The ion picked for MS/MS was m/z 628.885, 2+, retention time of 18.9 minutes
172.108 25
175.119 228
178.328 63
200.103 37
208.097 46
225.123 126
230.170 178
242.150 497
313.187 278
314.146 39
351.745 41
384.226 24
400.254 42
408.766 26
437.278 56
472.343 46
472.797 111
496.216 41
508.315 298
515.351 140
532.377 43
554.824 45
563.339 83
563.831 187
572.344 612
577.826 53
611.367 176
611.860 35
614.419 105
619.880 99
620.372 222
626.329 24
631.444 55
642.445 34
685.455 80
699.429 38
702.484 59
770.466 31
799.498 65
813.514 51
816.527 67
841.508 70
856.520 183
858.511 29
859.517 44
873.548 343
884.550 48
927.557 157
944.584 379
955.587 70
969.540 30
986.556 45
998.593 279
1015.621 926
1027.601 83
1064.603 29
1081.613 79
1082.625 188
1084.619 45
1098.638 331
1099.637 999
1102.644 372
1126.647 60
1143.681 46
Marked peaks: y1 at 175.119 | y2 at 532.377 | y3 at 631.444 | y4 at 702.484 | y5 at 816.527 | y5^2+ at 408.766 | y6 at 873.548 | y6^2+ at 437.278 | y7 at 944.584 | y7^2+ at 472.797 | y8 at 1015.621 | y8^2+ at 508.315 | y9 at 1143.681 | y9^2+ at 572.344 | b2 at 242.150 | b3 at 313.187 | b4 at 384.226 | b7 at 626.329 | y2-NH3 at 515.351 | y3-NH3 at 614.419 | y4-NH3 at 685.455 | y5-NH3 at 799.498 | y5-NH3^2+ at 400.254 | y6-NH3 at 856.520 | y7-NH3 at 927.557 | y8-NH3 at 998.593 | y9-NH3 at 1126.647 | y9-NH3^2+ at 563.831 | b2-NH3 at 225.123 | precursor-H2O^2+ at 619.880 | precursor-NH3^2+ at 620.372 | internal-QA-CO at 172.108 | internal-QA at 200.103 | internal-AAGN at 314.146 | cleaved tag at 230.170
Match: LQAAGNAVK[TMT6plex]R (almost certain)
Calculated mass: 1255.7564 Da | Bond coverage: 9 of 9 | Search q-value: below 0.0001 | Order not fixed by the main ion series: none

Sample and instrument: Sample: Homo sapiens. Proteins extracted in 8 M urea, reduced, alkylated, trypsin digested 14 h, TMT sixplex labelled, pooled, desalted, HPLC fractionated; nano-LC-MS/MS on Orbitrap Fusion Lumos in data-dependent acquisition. Recorded for this sample: material: cultured cells. Protease: trypsin. Acquisition: HCD on Orbitrap Fusion Lumos.